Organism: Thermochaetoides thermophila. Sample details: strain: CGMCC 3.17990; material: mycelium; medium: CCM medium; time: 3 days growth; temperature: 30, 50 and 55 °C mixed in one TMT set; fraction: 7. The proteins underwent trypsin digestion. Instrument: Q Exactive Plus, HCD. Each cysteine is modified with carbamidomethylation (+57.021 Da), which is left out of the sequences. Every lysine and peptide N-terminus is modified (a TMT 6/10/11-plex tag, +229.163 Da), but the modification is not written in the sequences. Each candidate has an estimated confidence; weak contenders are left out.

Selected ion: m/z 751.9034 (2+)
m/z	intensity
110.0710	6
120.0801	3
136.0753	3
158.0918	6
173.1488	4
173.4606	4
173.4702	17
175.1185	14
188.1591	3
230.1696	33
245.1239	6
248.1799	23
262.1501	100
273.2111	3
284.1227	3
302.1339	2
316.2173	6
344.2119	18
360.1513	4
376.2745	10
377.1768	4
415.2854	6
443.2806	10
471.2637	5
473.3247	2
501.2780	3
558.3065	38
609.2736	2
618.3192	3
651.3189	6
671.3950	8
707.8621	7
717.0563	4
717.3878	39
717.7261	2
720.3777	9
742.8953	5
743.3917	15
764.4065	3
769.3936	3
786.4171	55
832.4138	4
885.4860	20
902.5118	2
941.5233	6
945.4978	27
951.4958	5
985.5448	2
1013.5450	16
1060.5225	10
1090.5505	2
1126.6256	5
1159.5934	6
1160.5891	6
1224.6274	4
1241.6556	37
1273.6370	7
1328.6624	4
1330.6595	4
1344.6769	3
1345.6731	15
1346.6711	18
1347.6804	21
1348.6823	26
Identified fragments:
| m/z | ion |
|---|---|
| 175.12 | y1 |
| 262.15 | y2 |
| 377.18 | y3 |
| 618.32 | y5 |
| 717.39 | y6 |
| 832.41 | y7 |
| 945.50 | y8 |
| 1060.52 | y9 |
| 1159.59 | y10 |
| 344.21 | b1 |
| 443.28 | b2 |
| 558.31 | b3 |
| 671.40 | b4 |
| 786.42 | b5 |
| 885.49 | b6 |
| 1013.55 | b7 |
| 1126.63 | b8 |
| 1241.66 | b9 |
| 158.09 | y1-NH3 |
| 245.12 | y2-NH3 |
| 360.15 | y3-NH3 |
| 769.39 | b5-NH3 |
| 1224.63 | b9-NH3 |
| 316.22 | a1 |
| 415.29 | a2 |
| 985.54 | a7 |
| 742.90 | precursor-H2O++ |
| 743.39 | precursor-NH3++ |
| 230.17 | cleaved tag |
| 1160.59 | y10 M+1 |
Peptide matches:
  NVDLDVQLDSR, probability 0.99
Modified residues: only the fixed ones | Chemical formula: C60[13C]4H108N17[15N]O23 | Intensity explained: 68% | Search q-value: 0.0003 | Observed mass: 1501.792 Da